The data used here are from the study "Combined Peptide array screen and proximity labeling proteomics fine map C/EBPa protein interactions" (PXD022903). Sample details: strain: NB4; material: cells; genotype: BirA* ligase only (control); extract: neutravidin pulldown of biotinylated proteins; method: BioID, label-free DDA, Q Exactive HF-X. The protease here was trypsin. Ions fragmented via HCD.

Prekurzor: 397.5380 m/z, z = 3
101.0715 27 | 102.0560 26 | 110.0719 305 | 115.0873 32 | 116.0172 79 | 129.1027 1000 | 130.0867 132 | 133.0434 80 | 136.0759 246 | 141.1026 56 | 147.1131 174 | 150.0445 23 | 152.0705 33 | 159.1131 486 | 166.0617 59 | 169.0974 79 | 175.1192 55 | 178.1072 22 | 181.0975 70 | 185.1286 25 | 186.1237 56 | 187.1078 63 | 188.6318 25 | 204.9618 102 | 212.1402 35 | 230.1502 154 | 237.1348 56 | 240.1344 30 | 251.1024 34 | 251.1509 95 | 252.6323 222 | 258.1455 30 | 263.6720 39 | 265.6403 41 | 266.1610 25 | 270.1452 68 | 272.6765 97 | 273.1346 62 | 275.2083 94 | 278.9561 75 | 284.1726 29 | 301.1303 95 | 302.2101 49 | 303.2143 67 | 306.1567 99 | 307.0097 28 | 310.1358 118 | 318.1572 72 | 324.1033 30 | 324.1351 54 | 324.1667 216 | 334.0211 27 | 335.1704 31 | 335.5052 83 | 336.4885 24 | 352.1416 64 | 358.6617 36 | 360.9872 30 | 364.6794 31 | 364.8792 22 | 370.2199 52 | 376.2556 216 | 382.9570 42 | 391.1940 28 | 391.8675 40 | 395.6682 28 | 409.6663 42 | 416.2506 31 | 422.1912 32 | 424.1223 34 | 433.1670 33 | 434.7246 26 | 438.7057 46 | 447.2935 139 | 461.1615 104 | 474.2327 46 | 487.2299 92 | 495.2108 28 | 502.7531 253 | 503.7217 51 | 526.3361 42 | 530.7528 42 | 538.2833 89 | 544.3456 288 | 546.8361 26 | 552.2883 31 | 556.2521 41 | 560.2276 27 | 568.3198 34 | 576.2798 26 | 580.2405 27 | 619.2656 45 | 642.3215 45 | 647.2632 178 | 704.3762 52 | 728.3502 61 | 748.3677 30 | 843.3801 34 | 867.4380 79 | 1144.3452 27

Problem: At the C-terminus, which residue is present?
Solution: It is lysine (K).

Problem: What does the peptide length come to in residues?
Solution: Number of residues: 10.

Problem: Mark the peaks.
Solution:
147.11: y1
275.21: y2
376.26: y3
188.63: y3^2+
447.29: y4
544.35: y5
272.68: y5^2+
704.38: y6
867.44: y7
502.75: y8^2+
335.51: y8^3+
552.29: y9^2+
187.11: b2
324.17: b3
487.23: b4
647.26: b5
324.14: b5^2+
129.10: y1-18
130.09: y1-17
526.34: y5-18
263.67: y5-18^2+
169.10: b2-18
306.16: b3-18
159.11: a2
619.27: a5
212.14: int. TK-18
230.15: int. TK
237.13: int. VH
270.15: int. PAT
273.13: int. HY-28
301.13: int. HY
324.10: int. YC(cam)
461.16: int. HYC(cam)
560.23: int. VHYC(cam)
110.07: immonium H
133.04: immonium C(cam)
136.08: immonium Y

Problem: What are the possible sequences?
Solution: SVHYC(cam)PATKK (confidence 99%)